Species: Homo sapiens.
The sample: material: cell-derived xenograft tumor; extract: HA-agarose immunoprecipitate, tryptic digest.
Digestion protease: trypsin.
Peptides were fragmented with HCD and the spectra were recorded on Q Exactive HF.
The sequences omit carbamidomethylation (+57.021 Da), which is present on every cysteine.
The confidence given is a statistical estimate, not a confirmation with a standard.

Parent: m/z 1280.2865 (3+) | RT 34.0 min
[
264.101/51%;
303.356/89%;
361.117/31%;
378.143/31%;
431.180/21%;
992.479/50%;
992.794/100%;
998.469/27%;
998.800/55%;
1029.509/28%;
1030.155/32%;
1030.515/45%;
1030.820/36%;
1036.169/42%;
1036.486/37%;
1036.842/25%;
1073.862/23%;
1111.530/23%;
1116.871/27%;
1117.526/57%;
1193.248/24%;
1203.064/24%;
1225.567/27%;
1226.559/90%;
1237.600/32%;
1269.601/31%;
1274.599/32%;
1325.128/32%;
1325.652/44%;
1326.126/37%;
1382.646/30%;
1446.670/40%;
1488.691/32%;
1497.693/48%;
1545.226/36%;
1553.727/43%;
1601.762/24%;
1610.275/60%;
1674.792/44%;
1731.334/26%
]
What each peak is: 264.101 y2 +NM, 378.143 y3 +N, 431.180 b4, 1029.509 b9, 1237.600 b11 +AH, 1203.064 b21++, 1325.128 b23++ +ML, 1382.646 b24++ +D, 1446.670 b25++ +Q, 1553.727 b27++ +TL, 1610.275 b28++ +L, 1674.792 b29++ +E, 1731.334 b30++ +L, 361.117 y3-NH3, 1488.691 b26-NH3++, 1545.226 b27-NH3++, 1601.762 b28-NH3++, 1274.599 parent-NH3+++
Plausible peptides: {"SIDDLEEKVAHAKEENLSMHQMLDQTLLELNNM": 0.90}
Chemical formula: C161H264N44O58S3 | Precursor error: +4.0 ppm | Share of listed intensity explained: 39% | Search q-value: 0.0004 | Observed mass: 3837.838 Da | Residues whose order the peaks leave open: S1-D4, L5-V9, A10-H11, A12-Q21, M22-L23, T26-L27, N32-M33